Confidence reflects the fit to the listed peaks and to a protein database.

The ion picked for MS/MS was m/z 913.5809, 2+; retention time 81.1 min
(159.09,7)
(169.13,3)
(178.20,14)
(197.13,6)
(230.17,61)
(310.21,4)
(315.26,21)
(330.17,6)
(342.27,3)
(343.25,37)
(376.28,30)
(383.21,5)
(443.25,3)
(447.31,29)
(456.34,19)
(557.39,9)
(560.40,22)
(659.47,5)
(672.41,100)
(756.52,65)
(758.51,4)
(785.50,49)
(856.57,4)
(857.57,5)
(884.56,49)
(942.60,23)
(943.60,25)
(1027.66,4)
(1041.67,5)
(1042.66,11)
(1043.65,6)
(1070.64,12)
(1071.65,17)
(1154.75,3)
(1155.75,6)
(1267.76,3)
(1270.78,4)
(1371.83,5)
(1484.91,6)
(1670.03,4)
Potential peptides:
1. [TMT6plex]-ILTDIVWPVIAK[TMT6plex] (99%)
Modified residues: a TMT 6/10/11-plex tag on the N-terminus and a TMT 6/10/11-plex tag on K12 | Elemental formula: C83[13C]8H150N16[15N]2O20 | Calculated mass: 1825.1483 Da | Precursor mass error: -0.6 ppm | Intensity explained: 87% | Cleavages seen: 11 of 11 | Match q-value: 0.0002 | Source protein: Bifunctional coenzyme A synthase (Coasy, Q9DBL7) | Location: 438-449 | Precursor neutral mass: 1825.147 Da | Residues whose order the peaks leave open: none
What each peak is: imm(W) 159.09 | internal PV-CO 169.13 | internal PV 197.13 | tag ion 230.17 | internal PVI 310.21 | a1 315.26 | internal LTD 330.17 | b1 343.25 | y1 376.28 | internal VWP 383.21 | internal LTDI 443.25 | y2 447.31 | b2 456.34 | b3 557.39 | y3 560.40 | y4 659.47 | b4 672.41 | y5 756.52 | b5 785.50 | a6 856.57 | b6 884.56 | y6 942.60 | y6 iso1 943.60 | y7 1041.67 | b7 1070.64 | y8 1154.75

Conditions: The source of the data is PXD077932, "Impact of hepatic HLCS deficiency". Derived from Mus musculus. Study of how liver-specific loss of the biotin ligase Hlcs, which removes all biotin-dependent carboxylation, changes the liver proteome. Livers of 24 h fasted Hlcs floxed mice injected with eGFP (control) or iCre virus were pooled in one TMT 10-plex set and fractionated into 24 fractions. Sample details: run type: fraction series; material: liver; genotype: Hlcs floxed; time: 24 h fasted; tmt mix: eGFP-injected control and iCre-injected Hlcs liver knockout; fraction: 24. Enzyme: trypsin. Instrument used: Orbitrap Fusion Lumos. Fragmentation used: HCD.